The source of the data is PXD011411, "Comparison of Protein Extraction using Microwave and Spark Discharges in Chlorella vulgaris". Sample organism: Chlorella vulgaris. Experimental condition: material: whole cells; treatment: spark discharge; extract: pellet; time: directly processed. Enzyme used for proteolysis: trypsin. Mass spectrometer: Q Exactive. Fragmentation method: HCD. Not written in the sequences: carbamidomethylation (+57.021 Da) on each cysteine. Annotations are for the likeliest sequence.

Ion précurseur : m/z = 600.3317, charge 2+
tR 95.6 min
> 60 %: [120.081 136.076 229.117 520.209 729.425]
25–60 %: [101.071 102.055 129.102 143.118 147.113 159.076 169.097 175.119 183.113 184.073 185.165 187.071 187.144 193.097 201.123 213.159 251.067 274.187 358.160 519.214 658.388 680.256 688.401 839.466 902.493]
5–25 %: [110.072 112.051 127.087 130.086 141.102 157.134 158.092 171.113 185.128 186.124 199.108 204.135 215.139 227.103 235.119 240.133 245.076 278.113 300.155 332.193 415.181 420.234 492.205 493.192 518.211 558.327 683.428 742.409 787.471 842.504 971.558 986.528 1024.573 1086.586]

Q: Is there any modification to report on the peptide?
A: No modification to report.

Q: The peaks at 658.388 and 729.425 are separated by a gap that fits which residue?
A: Difference 71.037, in line with alanine (A) (residue mass 71.037).

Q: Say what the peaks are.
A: [(102.055, "immonium E"), (158.092, "y1-NH3"), (175.119, "y1"), (201.123, "a2"), (229.117, "b2"), (358.160, "b3"), (658.388, "y6"), (729.425, "y7"), (842.504, "y8"), (971.558, "y9"), (1086.586, "y10")]

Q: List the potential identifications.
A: IDELAGELLAR (0.90)
Looks chimeric with: DALDVTVVDVR [z=2] - b2 187.071, y2 274.187, b3 300.155, b4 415.181, y6 688.401, y7 787.471, y8 902.493